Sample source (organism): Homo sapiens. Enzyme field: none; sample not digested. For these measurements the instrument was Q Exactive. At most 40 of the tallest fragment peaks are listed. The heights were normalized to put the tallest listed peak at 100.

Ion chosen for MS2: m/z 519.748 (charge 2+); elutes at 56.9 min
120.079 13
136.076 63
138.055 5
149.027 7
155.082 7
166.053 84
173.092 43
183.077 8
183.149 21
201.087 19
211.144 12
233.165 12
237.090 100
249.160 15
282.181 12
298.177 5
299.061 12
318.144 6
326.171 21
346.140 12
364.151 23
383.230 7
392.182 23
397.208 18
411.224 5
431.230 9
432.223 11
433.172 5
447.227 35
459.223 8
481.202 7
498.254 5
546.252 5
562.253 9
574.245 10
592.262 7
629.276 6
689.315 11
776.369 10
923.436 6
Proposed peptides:
- EAYIDPIAM(ox) | 99%
Modifications: oxidation on M9 | Elemental formula: C46H71N9O16S | Calculated mass: 1037.4739 Da | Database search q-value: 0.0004 | Source protein: Linker for activation of T-cells family member 2 (LAT2, Q9GZY6) | Location: 108-116 | Organism: Homo sapiens | Observed mass: 1037.481 Da | Order taken from the database: E1-A2
Peak labels: {"y_1": 166.053, "y_2": 237.090, "y_4": 447.227, "y_5": 562.253, "b_2": 201.087, "b_3": 364.151, "b_5": 592.262, "b_6": 689.315, "y_4-CH4SO": 383.230, "y_5-CH4SO": 498.254, "b_2-H2O": 183.077, "b_3-H2O": 346.140, "b_4-H2O": 459.223, "b_5-H2O": 574.245, "a_2": 173.092, "internal PI-CO": 183.149, "internal PI": 211.144, "internal PIA": 282.181, "internal IDP": 326.171, "internal YID": 392.182, "internal DPIA": 397.208, "imm(Y)": 136.076}